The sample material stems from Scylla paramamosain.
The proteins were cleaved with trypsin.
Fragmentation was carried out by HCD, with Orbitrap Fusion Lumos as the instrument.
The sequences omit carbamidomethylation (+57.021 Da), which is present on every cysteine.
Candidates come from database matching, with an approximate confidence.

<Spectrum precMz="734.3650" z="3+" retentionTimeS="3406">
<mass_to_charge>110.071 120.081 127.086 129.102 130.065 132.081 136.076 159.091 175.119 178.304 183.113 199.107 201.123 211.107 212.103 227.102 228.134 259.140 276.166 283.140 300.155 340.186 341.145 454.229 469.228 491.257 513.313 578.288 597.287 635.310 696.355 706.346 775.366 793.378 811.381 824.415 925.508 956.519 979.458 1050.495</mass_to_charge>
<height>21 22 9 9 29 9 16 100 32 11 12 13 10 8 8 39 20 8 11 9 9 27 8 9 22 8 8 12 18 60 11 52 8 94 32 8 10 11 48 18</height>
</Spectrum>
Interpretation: INPELEGAVDLAWSAGSNTTR
Probability: 0.99
Competing matches: none found
Modifications: none
Monoisotopic mass: 2200.0760 Da
Matched intensity: 75%
From protein: Voltage-dependent anion-selective channel protein 3 (O3P69_020226, A0AAW0TLF0)
Residues: 197-217
Organism: Scylla paramamosain
Observed mass: 2200.073 Da
Fragment annotation: {"y1": 175.119, "y2": 276.166, "y4": 491.257, "y5": 578.288, "y6": 635.310, "y7": 706.346, "y8": 793.378, "y9": 979.458, "y10": 1050.495, "b2": 228.134, "b4": 454.229, "b6": 696.355, "b8": 824.415, "y2-NH3": 259.140, "y8-H2O": 775.366, "b2-NH3": 211.107, "internal-PE-CO": 199.107, "internal-NP": 212.103, "internal-PE": 227.102, "internal-LEG": 300.155, "internal-PEL": 340.186, "internal-NPE": 341.145, "internal-PELE": 469.228, "internal-PELEGA": 597.287, "immonium W": 159.091}